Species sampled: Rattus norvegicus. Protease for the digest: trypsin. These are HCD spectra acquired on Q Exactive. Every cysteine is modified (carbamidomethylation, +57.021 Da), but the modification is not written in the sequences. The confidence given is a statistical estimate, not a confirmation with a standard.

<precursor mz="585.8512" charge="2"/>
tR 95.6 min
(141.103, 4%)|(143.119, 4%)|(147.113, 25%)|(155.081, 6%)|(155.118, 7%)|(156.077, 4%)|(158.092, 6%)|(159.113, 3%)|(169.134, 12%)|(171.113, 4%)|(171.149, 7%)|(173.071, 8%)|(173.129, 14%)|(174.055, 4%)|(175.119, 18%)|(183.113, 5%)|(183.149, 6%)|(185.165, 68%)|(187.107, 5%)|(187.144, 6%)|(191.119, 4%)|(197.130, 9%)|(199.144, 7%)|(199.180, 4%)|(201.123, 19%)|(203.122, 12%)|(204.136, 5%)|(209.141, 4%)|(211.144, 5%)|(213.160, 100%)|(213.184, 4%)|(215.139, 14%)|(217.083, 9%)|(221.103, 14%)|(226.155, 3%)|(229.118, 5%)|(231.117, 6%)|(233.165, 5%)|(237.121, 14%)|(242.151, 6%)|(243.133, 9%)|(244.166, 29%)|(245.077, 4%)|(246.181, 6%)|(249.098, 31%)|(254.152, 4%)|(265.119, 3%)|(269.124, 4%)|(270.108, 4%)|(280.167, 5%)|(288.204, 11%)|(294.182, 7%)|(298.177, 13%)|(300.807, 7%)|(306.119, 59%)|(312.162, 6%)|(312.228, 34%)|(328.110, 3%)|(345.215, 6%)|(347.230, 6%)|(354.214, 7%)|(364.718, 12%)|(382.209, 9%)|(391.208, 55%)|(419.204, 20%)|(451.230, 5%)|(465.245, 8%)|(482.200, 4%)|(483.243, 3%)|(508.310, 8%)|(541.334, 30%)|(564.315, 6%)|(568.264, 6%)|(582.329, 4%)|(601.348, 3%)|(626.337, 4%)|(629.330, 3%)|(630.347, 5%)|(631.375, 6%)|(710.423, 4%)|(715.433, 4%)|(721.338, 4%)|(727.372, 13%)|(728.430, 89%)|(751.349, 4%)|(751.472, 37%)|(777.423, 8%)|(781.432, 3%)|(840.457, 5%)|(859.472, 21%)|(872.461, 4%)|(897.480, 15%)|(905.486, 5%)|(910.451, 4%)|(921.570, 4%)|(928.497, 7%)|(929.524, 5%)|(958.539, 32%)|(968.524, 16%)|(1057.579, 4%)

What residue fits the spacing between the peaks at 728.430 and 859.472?
Spacing 131.042 -> methionine (M), residue mass 131.040.

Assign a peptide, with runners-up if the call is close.
IVVMPGGGITVK
Confidence: 0.99
Close rivals: n/a

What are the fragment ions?
213.16 -> b2; 728.43 -> y8; 185.17 -> a2; 312.23 -> b3; 958.54 -> y10; 147.11 -> y1; 859.47 -> y9; 364.72 -> y8++; 382.21 -> internal-PGGGI; 347.23 -> y3; 246.18 -> y2; 631.38 -> y7; 269.12 -> internal-PGGG; 710.42 -> y8-H2O

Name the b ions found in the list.
b2 and b3.

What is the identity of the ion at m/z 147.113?
m/z 147.113 corresponds to y1, i.e. the last residue (K), charge 1+.